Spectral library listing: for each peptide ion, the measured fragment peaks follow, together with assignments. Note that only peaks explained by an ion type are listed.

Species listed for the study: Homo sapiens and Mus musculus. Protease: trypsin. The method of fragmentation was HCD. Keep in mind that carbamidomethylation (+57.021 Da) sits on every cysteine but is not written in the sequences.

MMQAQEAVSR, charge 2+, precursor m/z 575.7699
(171.113 12.88) [internal AV] | (175.119 29.00) [y_1]
(200.103 9.37) [internal QA] | (232.111 6.77) [internal MQ-CO]
(235.093 45.75) [a_2] | (260.106 25.12) [internal MQ]
(262.151 19.64) [y_2] | (263.088 18.18) [b_2]
(361.220 10.80) [y_3] | (391.146 14.70) [b_3]
(414.246 40.36) [y_4-H2O] | (432.257 22.61) [y_4]
(435.726 28.34) [y_8-H2O^2] | (561.298 26.61) [y_5]
(672.332 6.47) [y_6-NH3] | (689.357 40.58) [y_6]
(760.394 100.00) [y_7] | (871.426 32.20) [y_8-NH3]
(888.452 86.52) [y_8] | (1019.498 20.70) [y_9]
Conf.: 0.99

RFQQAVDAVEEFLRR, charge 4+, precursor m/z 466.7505
(112.087 4.24) [imm R-NH3] | (120.080 9.30) [imm F]
(143.118 9.47) [internal AV-CO] | (159.077 7.67) [internal DA-CO]
(171.113 5.51) [internal AV] | (175.119 17.46) [y_1]
(187.071 7.76) [internal DA] | (187.108 3.54) [internal VD-CO]
(215.103 5.01) [internal VD] | (216.621 5.17) [b_3^2]
(272.137 2.49) [b_4-NH3^2] | (280.650 14.87) [b_4^2]
(286.139 8.09) [internal AVD] | (296.191 5.83) [y_4^2]
(304.176 16.60) [b_2] | (316.169 5.28) [b_5^2]
(360.711 6.32) [y_5^2] | (404.245 3.57) [a_3]
(416.230 2.56) [y_6-H2O^2] | (425.232 8.60) [y_6^2]
(432.235 24.28) [b_3] | (474.766 17.25) [y_7^2]
(510.285 57.52) [y_8^2] | (532.301 6.02) [a_4]
(543.271 2.47) [b_4-NH3] | (558.796 3.41) [y_9-H2O^2]
(559.290 4.68) [y_9-NH3^2] | (560.294 35.96) [b_4]
(567.798 100.00) [y_9^2] | (574.344 2.50) [y_4-NH3]
(591.371 3.18) [y_4] | (603.335 14.33) [a_5]
(614.304 5.94) [b_5-NH3] | (617.332 47.14) [y_10^2]
(631.330 37.01) [b_5] | (652.852 14.67) [y_11^2]
(702.404 2.11) [y_5-H2O] | (703.392 6.17) [y_5-NH3]
(708.367 3.48) [y_12-NH3^2] | (832.428 13.28) [y_6-NH3]
(849.456 3.35) [y_6] | (931.506 3.13) [y_7-NH3]
Conf.: 0.99

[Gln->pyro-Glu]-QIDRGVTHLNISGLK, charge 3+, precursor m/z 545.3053
(110.071 100.00) [imm H] | (129.102 90.04) [y_1-H2O]
(130.086 55.75) [y_1-NH3] | (147.113 79.56) [y_1]
(157.097 11.36) [internal GV] | (173.128 39.83) [internal VT-CO]
(197.128 7.10) [a_2] | (200.139 8.27) [internal LN-CO]
(201.123 19.55) [internal VT] | (228.133 8.31) [internal LN]
(260.197 13.71) [y_2] | (317.218 13.32) [y_3]
(404.249 13.18) [y_4] | (436.722 10.63) [b_8-H2O^2]
(441.263 16.06) [y_8^2] | (445.727 39.50) [b_8^2]
(502.269 18.96) [b_9^2] | (517.333 9.07) [y_5]
(539.302 7.24) [precursor-H2O^3] | (539.630 8.18) [precursor-NH3^3]
(559.291 69.85) [b_10^2] | (615.831 19.72) [b_11^2]
(631.377 39.58) [y_6] | (650.341 10.72) [b_12-H2O^2]
(659.350 10.99) [b_12^2] | (678.854 30.48) [b_13-H2O^2]
(687.859 42.72) [b_13^2] | (725.392 10.31) [a_7]
(744.463 44.74) [y_7] | (753.390 64.84) [b_7]
(890.447 26.90) [b_8]
Conf.: 0.99

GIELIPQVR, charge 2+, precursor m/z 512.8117
(143.118 66.46) [a_2] | (171.113 36.33) [b_2]
(175.119 10.57) [y_1] | (199.180 3.22) [internal LI-CO]
(215.139 6.35) [internal IE-CO] | (226.119 5.86) [internal PQ]
(227.176 1.82) [internal LI] | (243.134 10.17) [internal IE]
(250.152 8.16) [y_4^2] | (256.177 2.87) [y_2-H2O]
(300.155 33.67) [b_3] | (325.187 1.78) [internal PQV]
(413.239 13.75) [b_4] | (482.273 9.08) [y_4-NH3]
(499.298 100.00) [y_4] | (503.806 2.15) [precursor-H2O^2]
(504.298 2.89) [precursor-NH3^2] | (612.382 26.03) [y_5]
(725.467 34.62) [y_6] | (836.502 5.83) [y_7-H2O]
(854.509 42.07) [y_7]
Conf.: 0.99